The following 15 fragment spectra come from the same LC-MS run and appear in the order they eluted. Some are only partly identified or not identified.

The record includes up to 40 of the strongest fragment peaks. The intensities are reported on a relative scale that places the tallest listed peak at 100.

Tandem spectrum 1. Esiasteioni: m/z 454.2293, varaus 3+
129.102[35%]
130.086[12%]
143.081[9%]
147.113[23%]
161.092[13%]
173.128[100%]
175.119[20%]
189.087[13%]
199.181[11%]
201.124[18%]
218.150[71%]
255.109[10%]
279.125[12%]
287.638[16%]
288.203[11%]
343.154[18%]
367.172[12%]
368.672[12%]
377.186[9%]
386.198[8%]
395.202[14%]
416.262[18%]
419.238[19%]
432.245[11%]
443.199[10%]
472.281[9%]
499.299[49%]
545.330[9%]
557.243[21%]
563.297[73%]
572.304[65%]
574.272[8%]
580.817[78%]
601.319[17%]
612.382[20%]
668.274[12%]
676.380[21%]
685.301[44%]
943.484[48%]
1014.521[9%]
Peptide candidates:
  [Carbamidomethyl]-DRNNQIM[Oxidation]QLR - possible, 40%
  D[Carbamidomethyl]RNNQIM[Oxidation]QLR - unlikely, 20%
Fragment assignments, assuming the first:
563.297,y4
499.299,y4-CH4SO
685.301,b5
557.243,b4
676.380,y5
175.119,y1
612.382,y5-CH4SO
343.154,b5++
416.262,y3
279.125,b4++
668.274,b5-NH3
288.203,y2
443.199,b3

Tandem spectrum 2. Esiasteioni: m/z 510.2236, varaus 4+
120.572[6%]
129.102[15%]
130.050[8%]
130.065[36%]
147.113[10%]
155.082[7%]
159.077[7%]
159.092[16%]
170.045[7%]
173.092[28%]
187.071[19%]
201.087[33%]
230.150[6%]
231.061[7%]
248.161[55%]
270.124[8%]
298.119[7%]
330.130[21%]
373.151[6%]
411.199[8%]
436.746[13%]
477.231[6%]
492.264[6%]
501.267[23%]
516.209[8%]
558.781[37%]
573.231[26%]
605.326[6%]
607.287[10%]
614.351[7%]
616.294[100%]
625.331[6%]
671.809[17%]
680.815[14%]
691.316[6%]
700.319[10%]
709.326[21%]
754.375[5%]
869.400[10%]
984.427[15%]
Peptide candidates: no confident match

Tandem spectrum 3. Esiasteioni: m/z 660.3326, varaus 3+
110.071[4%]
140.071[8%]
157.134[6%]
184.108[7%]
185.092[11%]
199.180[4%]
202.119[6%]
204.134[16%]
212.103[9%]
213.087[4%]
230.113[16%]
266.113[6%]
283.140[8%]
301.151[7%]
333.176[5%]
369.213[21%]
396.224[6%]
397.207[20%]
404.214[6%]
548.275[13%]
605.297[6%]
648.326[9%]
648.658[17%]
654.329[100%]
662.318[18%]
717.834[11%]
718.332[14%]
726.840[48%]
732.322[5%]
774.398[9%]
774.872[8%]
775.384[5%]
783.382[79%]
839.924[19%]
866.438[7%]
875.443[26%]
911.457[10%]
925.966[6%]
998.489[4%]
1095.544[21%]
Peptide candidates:
  QTAIIENNPSHLEQAEK[Carbamidomethyl] - likely, 70%
  QTAIIENNPSHLEQAE[Carbamidomethyl]K - unlikely, 5%
Fragment assignments, assuming the first:
654.329,precursor-H2O+++
783.382,y13++
726.840,y12++
875.443,y15++
1095.544,y9
397.207,b4-NH3
839.924,y14++
662.318,y11++
204.134,y1
230.113,b2
718.332,y12-NH3++
548.275,y9++
717.834,y12-H2O++
185.092,internal-PS
911.457,y7
212.103,b2-H2O
774.398,y6
283.140,b3-H2O
774.872,y13-NH3++
301.151,b3
866.438,b8-H2O
396.224,b4-H2O
202.119,a2
404.214,y3
925.966,y16++
605.297,y10++
333.176,y2
213.087,b2-NH3
998.489,y8
110.071,H immonium

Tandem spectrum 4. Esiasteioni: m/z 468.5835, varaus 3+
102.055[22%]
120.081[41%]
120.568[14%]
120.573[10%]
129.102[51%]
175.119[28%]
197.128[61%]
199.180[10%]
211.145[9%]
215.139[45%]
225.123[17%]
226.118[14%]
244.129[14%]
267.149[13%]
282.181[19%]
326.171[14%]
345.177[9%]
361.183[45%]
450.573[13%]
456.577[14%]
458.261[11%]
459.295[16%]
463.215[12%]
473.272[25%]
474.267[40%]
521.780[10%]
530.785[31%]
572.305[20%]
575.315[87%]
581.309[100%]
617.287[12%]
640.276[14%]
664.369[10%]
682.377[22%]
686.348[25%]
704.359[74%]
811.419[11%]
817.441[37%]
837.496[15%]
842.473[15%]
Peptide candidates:
  ELTDKIETLE[Carbamidomethyl]R - probable, 90%
Fragment assignments:
581.309,y9++
575.315,y4
704.359,y5
215.139,a2
361.183,y2
474.267,y3
817.441,y6
530.785,y8++
175.119,y1
686.348,y5-H2O
473.272,y7++
682.377,b6-H2O
102.055,a1
572.305,y9-H2O++
225.123,b2-H2O
244.129,internal-DK
326.171,b3-H2O
458.261,internal-LTDK
811.419,b7-H2O
521.780,y8-H2O++
345.177,internal-TDK

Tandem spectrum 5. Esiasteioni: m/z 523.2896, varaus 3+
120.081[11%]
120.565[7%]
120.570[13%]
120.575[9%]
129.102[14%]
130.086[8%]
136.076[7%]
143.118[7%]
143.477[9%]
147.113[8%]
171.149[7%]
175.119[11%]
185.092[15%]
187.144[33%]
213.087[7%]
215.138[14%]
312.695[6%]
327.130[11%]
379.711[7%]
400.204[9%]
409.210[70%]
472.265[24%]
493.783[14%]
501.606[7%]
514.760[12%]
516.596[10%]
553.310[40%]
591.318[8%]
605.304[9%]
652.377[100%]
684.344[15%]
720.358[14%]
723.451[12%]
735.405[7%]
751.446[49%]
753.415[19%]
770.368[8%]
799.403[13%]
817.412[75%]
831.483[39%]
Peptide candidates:
  IRPADVVPETIM[Oxidation]T[Dehydrated]K - unlikely, 20%
  IRPADVVPET[Dehydrated]IM[Oxidation]TK - unlikely, 20%
Fragment assignments, assuming the first:
652.377,b6
817.412,y7
409.210,y7++
751.446,b7
553.310,b5
187.144,internal-TI-CO
753.415,y7-CH4SO
720.358,y6
215.138,internal-TI
129.102,y1-H2O
799.403,y7-H2O
723.451,a7
175.119,b3-H2O++
400.204,y7-H2O++
130.086,y1-NH3
147.113,y1
591.318,y5

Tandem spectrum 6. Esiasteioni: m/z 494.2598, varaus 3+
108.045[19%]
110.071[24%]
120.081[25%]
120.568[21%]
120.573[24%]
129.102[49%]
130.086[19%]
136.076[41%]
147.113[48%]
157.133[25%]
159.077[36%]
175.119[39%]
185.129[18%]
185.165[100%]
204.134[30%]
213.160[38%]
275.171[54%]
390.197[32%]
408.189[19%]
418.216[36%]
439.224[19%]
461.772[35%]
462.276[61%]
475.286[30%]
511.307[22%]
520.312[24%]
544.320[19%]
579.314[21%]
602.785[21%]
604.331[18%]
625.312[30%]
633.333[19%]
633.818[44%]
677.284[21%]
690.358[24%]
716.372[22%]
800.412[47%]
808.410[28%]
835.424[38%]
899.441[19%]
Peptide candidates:
  VLQAQALELTDAGK + an aluminium ion in place of three protons (+23.958 Da) (site open) - possible, 40%
Fragment assignments:
185.165,a2
275.171,y3
129.102,y1-H2O
147.113,y1
213.160,b2
390.197,y4
204.134,y2
130.086,y1-NH3
604.331,y6

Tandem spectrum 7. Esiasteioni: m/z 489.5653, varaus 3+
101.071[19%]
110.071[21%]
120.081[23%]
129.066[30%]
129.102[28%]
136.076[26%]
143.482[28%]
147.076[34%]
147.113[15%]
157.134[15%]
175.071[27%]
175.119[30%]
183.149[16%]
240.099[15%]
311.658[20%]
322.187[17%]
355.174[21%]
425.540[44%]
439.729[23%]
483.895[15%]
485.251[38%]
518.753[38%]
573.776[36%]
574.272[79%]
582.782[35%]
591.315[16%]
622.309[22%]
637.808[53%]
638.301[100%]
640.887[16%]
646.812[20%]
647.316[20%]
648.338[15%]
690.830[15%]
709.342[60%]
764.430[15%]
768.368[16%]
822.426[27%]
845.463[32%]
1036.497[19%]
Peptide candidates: none found

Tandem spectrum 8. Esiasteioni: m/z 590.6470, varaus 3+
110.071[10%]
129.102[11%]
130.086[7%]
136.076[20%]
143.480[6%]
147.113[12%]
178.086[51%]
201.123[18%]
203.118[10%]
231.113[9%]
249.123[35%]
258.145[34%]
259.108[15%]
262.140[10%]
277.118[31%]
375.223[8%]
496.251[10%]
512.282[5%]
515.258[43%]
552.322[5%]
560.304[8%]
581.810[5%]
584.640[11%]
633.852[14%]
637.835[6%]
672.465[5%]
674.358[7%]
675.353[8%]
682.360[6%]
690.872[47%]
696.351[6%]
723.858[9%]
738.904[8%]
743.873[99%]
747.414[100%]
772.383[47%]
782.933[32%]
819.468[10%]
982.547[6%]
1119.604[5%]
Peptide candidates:
  [Acetyl]-YALNYQRPPLHIDK - probable, 85%
Fragment assignments:
747.414,y12++
178.086,a1
690.872,y11++
249.123,a2
782.933,y13++
277.118,b2
136.076,Y immonium
259.108,b2-H2O
633.852,y10++
147.113,y1
584.640,precursor-H2O+++
129.102,y1-H2O
110.071,H immonium
819.468,y7
262.140,y2
738.904,y12-NH3++
375.223,y3
130.086,y1-NH3
682.360,y11-NH3++
512.282,y4
552.322,y9++

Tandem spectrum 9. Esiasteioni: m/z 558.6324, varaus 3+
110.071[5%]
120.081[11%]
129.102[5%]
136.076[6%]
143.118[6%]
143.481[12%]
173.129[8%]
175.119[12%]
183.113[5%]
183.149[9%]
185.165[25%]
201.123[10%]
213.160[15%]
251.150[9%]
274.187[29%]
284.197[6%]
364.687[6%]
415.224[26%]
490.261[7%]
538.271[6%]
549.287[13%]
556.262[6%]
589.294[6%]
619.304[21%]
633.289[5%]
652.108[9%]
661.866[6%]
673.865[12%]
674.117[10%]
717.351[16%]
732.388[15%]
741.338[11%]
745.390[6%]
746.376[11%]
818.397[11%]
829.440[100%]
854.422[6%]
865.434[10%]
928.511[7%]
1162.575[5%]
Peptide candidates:
  LVAVQ[Deamidated]SM[Oxidation]VPLETDVR - likely, 70%
  LVAVQSM[Oxidation]VPLETDVR picked at isotope +1 - unlikely, 25%
Fragment assignments, assuming the first:
829.440,y7
274.187,y2
415.224,y7++
185.165,a2
619.304,y5
732.388,y6
213.160,b2
175.119,y1
746.376,b7
490.261,y4
928.511,y8
538.271,y9++
284.197,b3
556.262,internal-PLETD
1162.575,y10

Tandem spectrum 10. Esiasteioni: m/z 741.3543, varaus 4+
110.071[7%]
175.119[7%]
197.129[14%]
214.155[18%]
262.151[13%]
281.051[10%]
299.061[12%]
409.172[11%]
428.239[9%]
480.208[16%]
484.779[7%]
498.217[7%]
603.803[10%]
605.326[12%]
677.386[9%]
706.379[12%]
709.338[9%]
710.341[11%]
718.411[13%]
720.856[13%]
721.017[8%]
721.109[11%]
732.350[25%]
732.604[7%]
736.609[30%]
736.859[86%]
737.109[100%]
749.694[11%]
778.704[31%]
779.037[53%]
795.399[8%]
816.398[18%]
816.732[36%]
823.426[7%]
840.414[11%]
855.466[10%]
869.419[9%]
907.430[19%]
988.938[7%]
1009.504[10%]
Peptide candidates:
  QIDSALSSGTVM[Oxidation]RDSN[Deamidated]GEEIHLTLESR - unlikely, 30%
  Q[Deamidated]IDSALSSGTVM[Oxidation]RDSNGEEIHLTLESR - unlikely, 5%
Fragment assignments, assuming the first:
737.109,precursor-NH3++++
736.859,precursor-H2O++++
779.037,y21+++
816.732,y22+++
214.155,a2
262.151,y2
718.411,y6
605.326,y5
840.414,y23+++
855.466,y7
428.239,y7++
869.419,y24+++
721.017,y19+++
484.779,y8++
175.119,y1
110.071,H immonium
498.217,b5-NH3
988.938,b19-H2O++

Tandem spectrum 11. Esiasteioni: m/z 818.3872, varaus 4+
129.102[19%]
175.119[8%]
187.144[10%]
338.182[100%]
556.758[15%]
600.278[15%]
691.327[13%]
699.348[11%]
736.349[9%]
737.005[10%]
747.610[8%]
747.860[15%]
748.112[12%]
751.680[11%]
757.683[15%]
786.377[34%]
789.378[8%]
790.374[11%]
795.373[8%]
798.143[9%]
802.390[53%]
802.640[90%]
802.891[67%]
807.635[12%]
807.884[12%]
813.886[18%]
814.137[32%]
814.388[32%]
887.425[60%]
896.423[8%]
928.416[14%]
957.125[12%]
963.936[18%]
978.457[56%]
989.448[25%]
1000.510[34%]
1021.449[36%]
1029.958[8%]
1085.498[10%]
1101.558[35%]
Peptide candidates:
  [Delta:H(2)C(2)]-AADDRNETGRPATPTM[Oxidation]EADKTLTSVFDYR - unlikely, 30%
Fragment assignments:
338.182,y2
802.640,precursor-CH4SO++++ isotope
802.891,precursor-CH4SO++++ 2nd isotope
887.425,y7
978.457,b27+++
802.390,precursor-CH4SO++++
1021.449,b19++
1101.558,y9
786.377,y6
1000.510,y8
814.137,precursor-NH3++++
814.388,precursor-NH3++++ isotope
813.886,precursor-H2O++++
963.936,b18++
600.278,y4
757.683,b21+++
747.860,y26++++ isotope
556.758,b10++
928.416,b17++
691.327,b13++
748.112,y26++++ 2nd isotope
790.374,b15++
699.348,y5
1085.498,b20++
795.373,b22+++
747.610,y26++++
175.119,y1

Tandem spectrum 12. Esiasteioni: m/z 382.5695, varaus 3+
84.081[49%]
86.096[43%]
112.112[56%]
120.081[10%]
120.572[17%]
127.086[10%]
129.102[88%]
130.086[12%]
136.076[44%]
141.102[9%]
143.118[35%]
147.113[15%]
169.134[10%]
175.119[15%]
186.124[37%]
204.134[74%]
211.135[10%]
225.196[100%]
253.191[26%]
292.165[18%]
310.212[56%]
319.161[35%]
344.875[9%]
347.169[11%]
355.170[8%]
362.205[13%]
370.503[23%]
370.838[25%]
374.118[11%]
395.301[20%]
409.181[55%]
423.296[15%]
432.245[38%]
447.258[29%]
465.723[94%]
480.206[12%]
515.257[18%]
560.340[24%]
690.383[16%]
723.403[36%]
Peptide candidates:
  [Delta:H(2)C(2)]-LLGIYKIDGK - probable, 90%
Fragment assignments:
225.196,a2
129.102,y1-H2O
204.134,y2
112.112,a1
310.212,b3
84.081,K-NH3 immonium
136.076,Y immonium
86.096,L/I immonium
432.245,y4
186.124,y2-H2O
723.403,y6
319.161,y3
447.258,y8++
253.191,b2
560.340,y5
395.301,a4
292.165,internal-YK
423.296,b4
147.113,y1
362.205,y6++
130.086,y1-NH3

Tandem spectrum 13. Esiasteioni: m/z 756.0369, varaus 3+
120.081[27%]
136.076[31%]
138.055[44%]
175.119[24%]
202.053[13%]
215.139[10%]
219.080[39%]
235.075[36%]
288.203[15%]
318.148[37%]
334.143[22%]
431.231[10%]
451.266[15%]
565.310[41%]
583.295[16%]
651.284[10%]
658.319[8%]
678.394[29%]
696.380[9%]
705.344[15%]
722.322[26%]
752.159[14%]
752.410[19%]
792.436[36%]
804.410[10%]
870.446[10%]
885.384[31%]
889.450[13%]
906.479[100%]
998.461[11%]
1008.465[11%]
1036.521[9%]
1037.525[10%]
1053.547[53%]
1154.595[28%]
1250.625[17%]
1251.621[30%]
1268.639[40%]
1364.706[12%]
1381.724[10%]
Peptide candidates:
  AM[Oxidation]VIGM[Dioxidation]AYLNTFNNLNYLR - probable, 85%
Fragment assignments:
906.479,y7
1053.547,y8
565.310,y4
1268.639,y10
219.080,b2
318.148,b3
235.075,internal-M[Dioxidation]A
792.436,y6
885.384,b8
136.076,Y immonium
1251.621,y10-NH3
678.394,y5
1154.595,y9
120.081,F immonium
722.322,b7
175.119,y1
334.143,internal-IGM[Dioxidation]
1250.625,y10-H2O
288.203,y2
451.266,y3
889.450,y7-NH3
1364.706,y11-NH3
998.461,b9
651.284,b6
1381.724,y11
431.231,b4
1037.525,y8-NH3 isotope
1036.521,y8-NH3
658.319,b7-CH4SO

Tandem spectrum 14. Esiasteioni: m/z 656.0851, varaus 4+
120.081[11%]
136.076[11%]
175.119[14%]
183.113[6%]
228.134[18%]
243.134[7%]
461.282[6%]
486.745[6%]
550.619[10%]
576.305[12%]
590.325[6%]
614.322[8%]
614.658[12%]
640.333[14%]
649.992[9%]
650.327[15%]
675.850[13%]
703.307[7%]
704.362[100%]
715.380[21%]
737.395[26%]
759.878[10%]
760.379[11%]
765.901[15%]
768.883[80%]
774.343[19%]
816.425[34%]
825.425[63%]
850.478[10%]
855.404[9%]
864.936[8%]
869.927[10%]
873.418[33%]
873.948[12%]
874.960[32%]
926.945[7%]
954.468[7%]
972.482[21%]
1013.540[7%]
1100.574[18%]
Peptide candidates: no peptide assigned

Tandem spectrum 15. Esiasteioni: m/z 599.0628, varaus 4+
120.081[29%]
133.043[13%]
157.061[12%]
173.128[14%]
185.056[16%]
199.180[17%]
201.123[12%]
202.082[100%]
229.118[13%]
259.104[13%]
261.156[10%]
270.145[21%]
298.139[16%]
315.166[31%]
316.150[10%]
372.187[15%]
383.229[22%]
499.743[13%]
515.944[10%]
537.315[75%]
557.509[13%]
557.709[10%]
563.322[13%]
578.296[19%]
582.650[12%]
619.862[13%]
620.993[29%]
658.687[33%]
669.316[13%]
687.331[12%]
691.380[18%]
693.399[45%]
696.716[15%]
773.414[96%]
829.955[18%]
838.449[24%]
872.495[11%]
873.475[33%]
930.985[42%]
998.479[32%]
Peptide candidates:
  SNILD[Carbamidomethyl]SIC[Carbamidomethyl]FIMGINKLDNIR - unlikely, 30%
Fragment assignments:
202.082,b2
315.166,b3
120.081,F immonium
185.056,b2-NH3
298.139,b3-NH3
133.043,C(cam) immonium
669.316,b6-H2O
687.331,b6
872.495,y7

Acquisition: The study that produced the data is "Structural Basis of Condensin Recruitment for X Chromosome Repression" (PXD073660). This one is from Caenorhabditis elegans. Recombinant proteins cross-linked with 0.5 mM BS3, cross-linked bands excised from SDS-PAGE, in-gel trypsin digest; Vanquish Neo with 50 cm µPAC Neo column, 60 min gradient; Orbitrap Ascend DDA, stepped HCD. Sample details: treatment: BS3 cross-linking; dose: 0.5 mM BS3; extract: in-gel trypsin digest of cross-linked bands. Proteins were proteolysed with trypsin. Note that the instrument was Orbitrap Ascend.